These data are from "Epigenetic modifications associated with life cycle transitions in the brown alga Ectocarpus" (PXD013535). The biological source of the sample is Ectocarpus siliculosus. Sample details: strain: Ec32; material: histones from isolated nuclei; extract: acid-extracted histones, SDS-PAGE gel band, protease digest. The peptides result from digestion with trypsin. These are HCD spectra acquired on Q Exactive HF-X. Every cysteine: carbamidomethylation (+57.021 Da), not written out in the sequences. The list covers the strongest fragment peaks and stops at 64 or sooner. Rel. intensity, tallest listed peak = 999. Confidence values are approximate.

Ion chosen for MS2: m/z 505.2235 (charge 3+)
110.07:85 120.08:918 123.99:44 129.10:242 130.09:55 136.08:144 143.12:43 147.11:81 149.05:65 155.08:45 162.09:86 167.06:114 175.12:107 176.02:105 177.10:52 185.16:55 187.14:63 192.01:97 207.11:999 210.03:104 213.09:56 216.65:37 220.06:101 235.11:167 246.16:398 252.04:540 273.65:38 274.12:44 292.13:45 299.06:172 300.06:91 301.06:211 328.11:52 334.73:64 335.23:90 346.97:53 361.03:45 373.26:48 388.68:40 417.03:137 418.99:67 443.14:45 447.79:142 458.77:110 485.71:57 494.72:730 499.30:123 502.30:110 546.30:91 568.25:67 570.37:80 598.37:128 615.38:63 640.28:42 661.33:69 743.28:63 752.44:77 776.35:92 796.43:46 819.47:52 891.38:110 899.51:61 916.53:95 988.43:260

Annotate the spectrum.
  175.12 y1 +R
  246.16 y2 +A
  546.30 y5 +GKD
  273.65 y5^2
  661.33 y6 +D
  776.35 y7 +D
  388.68 y7^2
  891.38 y8 +D
  988.43 y9 +P
  494.72 y9^2
  568.25 y10^2 +F
  640.28 y12^2 +SG
  235.11 b2 +SF
  485.71 y9-H2O^2
  207.11 a2
  213.09 PD internal
  274.12 FSG-H2O internal
  292.13 FSG internal
  328.11 PDD internal
  443.14 PDDD internal
  120.08 F immonium

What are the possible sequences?
  SFSGFPDDDGKDAR, confident

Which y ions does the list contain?
y1, y2, y5, y6, y7, y8, y9, y10 and y12.

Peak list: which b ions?
b2.

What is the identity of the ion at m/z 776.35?
The ion y7 gives the peak at m/z 776.35; it corresponds to the last 7 residues (DDGKDAR), charge 1+.

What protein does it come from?
Similar to DEK oncogene (DNA binding) (Esi_0042_0039, D7G0W0), residues 53 to 66.